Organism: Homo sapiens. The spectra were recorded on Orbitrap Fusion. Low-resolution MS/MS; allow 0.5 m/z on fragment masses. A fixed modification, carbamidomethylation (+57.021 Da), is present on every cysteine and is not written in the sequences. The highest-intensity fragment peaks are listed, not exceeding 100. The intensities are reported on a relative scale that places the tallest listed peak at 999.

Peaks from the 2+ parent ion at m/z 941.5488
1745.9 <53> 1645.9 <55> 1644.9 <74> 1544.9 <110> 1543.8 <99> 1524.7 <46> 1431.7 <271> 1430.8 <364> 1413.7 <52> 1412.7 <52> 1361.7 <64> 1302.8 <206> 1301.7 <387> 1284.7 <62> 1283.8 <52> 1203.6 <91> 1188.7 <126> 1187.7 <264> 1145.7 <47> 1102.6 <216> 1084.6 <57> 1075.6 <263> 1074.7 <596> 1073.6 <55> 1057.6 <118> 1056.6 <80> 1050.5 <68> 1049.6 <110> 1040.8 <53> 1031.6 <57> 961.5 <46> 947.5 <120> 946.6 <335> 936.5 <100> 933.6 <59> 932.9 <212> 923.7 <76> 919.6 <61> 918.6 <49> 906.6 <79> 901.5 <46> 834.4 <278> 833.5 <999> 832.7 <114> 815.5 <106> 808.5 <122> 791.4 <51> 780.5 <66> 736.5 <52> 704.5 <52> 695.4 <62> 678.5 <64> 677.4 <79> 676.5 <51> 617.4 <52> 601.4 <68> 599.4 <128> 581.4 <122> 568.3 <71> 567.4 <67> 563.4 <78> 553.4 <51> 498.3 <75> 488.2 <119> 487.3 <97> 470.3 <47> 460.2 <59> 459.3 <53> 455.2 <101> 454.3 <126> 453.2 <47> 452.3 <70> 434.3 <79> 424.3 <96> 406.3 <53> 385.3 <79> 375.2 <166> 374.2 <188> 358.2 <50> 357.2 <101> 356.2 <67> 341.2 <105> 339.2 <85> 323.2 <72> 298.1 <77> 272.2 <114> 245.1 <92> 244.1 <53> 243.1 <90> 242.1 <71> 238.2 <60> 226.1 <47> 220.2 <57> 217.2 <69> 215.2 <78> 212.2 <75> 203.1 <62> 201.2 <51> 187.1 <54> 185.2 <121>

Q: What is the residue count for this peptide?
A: Length: 16 residues.

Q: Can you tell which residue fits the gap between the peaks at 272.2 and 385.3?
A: The gap equals 113.1 and corresponds to leucine or isoleucine (L/I), which has a residue mass of 113.1.

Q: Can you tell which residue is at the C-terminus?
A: That is arginine (R).

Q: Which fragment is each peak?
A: 185.2 y1 | 220.2 b2-H2O | 238.2 b2 | 272.2 y2 | 339.2 b3 | 385.3 y3 | 424.3 a4 | 434.3 b4-H2O | 452.3 b4 | 498.3 y4 | 553.4 a5 | 563.4 b5-H2O | 581.4 b5 or y5-H2O | 599.4 y5 | 677.4 b6-H2O | 695.4 b6 | 736.5 y6 | 780.5 a7 | 791.4 b7-NH3 | 808.5 b7 | 815.5 y7-H2O | 833.5 y7 | 834.4 y7 13C | 918.6 b8-H2O | 919.6 b8-NH3 | 932.9 prec-H2O++ | 936.5 b8 | 946.6 y8 | 947.5 y8 13C | 1031.6 b9-H2O | 1049.6 b9 | 1050.5 b9 13C | 1056.6 y9-H2O | 1057.6 y9-NH3 | 1074.7 y9 | 1075.6 y9 13C | 1187.7 y10 | 1188.7 y10 13C | 1284.7 y11-NH3 | 1301.7 y11 | 1302.8 y11 13C | 1412.7 y12-H2O | 1413.7 y12-NH3 | 1430.8 y12 | 1431.7 y12 13C | 1543.8 y13 | 1544.9 y13 13C | 1644.9 y14 | 1645.9 y14 13C | 1745.9 y15

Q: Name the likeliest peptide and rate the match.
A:
1. K(+8.01)TTIENIQLPHTLLSR(+10.01): 0.99

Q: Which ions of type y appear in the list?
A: y1, y2, y3, y4, y5, y6, y7, y8, y9, y10, y11, y12, y13, y14 and y15.

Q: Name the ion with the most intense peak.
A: That peak, m/z 833.5, is y7: the last 7 residues (PHTLLSR), charge 1+.

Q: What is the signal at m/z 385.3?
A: The ion at m/z 385.3 is y3, corresponding to the last 3 residues (LSR), charge 1+.